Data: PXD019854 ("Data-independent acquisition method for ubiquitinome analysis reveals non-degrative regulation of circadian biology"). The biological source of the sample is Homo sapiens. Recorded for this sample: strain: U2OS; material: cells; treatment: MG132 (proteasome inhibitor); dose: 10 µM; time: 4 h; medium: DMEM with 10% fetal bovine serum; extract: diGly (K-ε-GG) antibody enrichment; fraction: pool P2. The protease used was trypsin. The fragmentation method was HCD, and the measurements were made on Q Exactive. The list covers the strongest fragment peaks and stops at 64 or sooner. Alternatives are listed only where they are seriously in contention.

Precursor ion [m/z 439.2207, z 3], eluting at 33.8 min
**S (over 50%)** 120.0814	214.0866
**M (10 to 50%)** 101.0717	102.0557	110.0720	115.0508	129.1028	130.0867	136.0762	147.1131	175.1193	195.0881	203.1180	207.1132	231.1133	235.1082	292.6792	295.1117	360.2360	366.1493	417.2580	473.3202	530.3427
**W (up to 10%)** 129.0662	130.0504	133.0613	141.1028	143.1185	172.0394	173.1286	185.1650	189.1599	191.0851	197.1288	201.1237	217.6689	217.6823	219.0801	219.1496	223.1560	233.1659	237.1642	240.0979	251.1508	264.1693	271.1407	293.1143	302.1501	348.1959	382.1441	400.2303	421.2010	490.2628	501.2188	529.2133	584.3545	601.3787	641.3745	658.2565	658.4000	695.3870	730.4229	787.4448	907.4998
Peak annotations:
* 175.1193 = y1 +R
* 417.2580 = y2 +K(gg)
* 530.3427 = y3 +I
* 658.4000 = y4 +Q
* 787.4448 = y5 +E
* 295.1117 = b2 +FM(ox)
* 366.1493 = b3 +A
* 529.2133 = b4 +Y
* 658.2565 = b5 +E
* 400.2303 = y2-NH3
* 641.3745 = y4-NH3
* 231.1133 = b2-CH4SO
* 302.1501 = b3-CH4SO
* 501.2188 = a4
* 382.1441 = int(M(ox)AY)
* 101.0717 = immonium Q
* 102.0557 = immonium E
* 120.0814 = immonium F
* 136.0762 = immonium Y
Top candidate: FM(ox)AYEQIK(gg)R - secure
Mods: oxidation on M2 and a diglycine remnant of ubiquitin on K8; Calculated monoisotopic mass: 1314.6391 Da; Explained intensity: 47%; Bonds covered: 7 of 8; Measured neutral mass: 1314.640 Da; Order taken from the database: F1-M2